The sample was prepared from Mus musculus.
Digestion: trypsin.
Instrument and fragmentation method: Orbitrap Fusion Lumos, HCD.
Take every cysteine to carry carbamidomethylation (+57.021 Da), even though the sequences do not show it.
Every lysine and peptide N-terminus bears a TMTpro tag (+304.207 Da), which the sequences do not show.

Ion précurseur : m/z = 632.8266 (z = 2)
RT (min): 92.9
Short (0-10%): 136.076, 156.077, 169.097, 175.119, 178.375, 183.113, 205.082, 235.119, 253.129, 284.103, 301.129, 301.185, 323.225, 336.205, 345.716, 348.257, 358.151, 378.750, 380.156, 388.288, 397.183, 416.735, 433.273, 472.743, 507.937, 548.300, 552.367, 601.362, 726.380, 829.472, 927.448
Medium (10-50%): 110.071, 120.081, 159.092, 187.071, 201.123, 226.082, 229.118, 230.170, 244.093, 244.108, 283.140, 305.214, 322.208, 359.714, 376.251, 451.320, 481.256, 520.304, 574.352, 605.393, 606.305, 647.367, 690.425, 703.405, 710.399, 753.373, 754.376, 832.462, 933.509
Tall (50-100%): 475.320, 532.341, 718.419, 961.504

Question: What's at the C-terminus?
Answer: Residue: glycine (G).

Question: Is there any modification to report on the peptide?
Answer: Negative.

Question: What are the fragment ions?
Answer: 205.08 (y2); 376.25 (b1); 475.32 (b2); 532.34 (b3); 718.42 (b4); 832.46 (b5); 961.50 (b6); 187.07 (y2-18); 348.26 (a1); 690.43 (a4); 933.51 (a6); 358.15 (internal GWN); 159.09 (imm. W); 305.21 (intact tag)

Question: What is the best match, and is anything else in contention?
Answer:
- AVGWNEVEG [99%]

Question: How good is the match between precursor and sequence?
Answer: Since the calculated m/z is 632.8283, the error works out to -2.7 ppm.

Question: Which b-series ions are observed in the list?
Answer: b1, b2, b3, b4, b5 and b6.

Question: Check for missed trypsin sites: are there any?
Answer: No missed cleavages.